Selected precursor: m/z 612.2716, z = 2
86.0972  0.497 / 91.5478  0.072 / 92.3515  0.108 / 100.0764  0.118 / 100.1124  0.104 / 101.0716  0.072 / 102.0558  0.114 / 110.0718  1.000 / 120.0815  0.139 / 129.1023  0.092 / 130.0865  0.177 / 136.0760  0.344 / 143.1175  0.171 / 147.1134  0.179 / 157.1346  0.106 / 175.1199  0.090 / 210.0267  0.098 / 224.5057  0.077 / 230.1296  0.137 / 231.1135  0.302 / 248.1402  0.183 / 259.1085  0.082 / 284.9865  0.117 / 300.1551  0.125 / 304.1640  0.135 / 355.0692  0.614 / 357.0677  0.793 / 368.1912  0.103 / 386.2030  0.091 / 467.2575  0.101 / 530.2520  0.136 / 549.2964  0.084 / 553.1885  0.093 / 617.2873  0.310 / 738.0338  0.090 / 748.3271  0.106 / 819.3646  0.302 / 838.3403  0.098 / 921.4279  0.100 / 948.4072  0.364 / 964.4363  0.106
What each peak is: 101.07: a1, 102.06: imm E, 120.08: imm F, 175.12: y1, 248.14: a2, 259.11: b2-NH3, 304.16: y2, 530.25: y4, 617.29: y5, 748.33: y6, 819.36: y7, 948.41: y8
Proposed peptide: QFEAMSPEER
Confidence: high, 99%
Other candidates: none found
Monoisotopic mass: 1222.5288 Da; Precursor error: -0.2 ppm; Bond coverage: 7 of 9; Observed mass: 1222.529 Da; Order not shown by the fragments: Q1-F2, P7-E8

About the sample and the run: Conditions of this sample: organism: Helicobacter pylori. The enzyme used for digestion was trypsin.